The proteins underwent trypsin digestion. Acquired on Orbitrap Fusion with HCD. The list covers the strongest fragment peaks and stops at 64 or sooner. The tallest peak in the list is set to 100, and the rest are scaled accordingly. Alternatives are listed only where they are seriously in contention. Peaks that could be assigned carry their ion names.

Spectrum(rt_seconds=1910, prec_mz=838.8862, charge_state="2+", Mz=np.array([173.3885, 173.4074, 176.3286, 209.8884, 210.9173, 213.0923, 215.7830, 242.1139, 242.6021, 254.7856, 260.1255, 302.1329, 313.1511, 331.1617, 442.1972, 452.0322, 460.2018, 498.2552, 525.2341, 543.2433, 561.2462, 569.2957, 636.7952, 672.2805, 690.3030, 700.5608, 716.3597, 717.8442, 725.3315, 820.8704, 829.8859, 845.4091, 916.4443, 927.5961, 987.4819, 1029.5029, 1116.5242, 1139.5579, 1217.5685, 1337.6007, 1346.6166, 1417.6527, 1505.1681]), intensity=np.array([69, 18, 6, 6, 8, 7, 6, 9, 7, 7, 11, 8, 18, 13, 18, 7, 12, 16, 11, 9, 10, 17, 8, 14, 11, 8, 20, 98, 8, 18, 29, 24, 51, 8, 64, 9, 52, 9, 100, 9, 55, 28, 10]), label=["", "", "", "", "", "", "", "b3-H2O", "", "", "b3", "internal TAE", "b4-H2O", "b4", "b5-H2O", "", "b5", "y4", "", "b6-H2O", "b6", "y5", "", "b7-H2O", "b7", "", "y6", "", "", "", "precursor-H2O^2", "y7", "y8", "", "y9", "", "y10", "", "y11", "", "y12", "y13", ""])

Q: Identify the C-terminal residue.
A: Lysine (K).

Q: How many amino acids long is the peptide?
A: 16 amino acid residues.

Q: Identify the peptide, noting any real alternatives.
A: TGTAETEAAEFASTYK [very strong, 99%]

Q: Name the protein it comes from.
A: Protein translocase subunit SecA (secA, A0A0D8FVV7), residues 372 to 387.